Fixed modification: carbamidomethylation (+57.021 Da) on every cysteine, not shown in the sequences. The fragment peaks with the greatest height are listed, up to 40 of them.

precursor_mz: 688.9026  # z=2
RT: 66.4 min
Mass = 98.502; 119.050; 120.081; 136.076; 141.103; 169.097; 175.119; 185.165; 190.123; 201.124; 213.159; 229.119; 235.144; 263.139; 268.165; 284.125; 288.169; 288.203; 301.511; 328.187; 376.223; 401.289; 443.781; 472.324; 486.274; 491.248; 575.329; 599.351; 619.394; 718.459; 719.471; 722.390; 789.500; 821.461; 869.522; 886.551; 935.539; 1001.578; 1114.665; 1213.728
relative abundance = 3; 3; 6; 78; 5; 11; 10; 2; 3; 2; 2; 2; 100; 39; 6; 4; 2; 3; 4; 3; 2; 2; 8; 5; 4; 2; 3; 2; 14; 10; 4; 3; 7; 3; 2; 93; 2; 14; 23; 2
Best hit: YVLDPAVFAILR
Conf.: 0.99
Modified residues: none; Formula: C67H105N15O16; Monoisotopic mass: 1375.7864 Da; Error: +3.1 ppm; Intensity explained: 94%; Cleavages seen: 11 of 11; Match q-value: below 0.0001; Protein: UTP--glucose-1-phosphate uridylyltransferase (galU, A0ABY6I6N6); Observed mass: 1375.791 Da; Order taken from the database: none
Peak assignments: 235.144: a2 | 886.551: y8 | 136.076: imm Y | 263.139: b2 | 1114.665: y10 | 619.394: y5 | 1001.578: y9 | 169.097: PA internal | 718.459: y6 | 175.119: y1 | 443.781: y8^2 | 789.500: y7 | 268.165: PAV internal | 120.081: imm F | 472.324: y4 | 141.103: PA-CO internal | 486.274: PAVFA internal | 284.125: DPA internal | 328.187: VLD internal | 288.203: y2 | 491.248: b4 | 869.522: y8-NH3 | 213.159: VL internal | 201.124: LD-CO internal | 376.223: b3 | 185.165: VL-CO internal | 599.351: PAVFAI internal | 229.119: LD internal | 1213.728: y11 | 401.289: y3

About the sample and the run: The sample was taken from Streptomyces peucetius subsp. caesius. The proteins had been digested by trypsin. Measured on Q Exactive HF (HCD).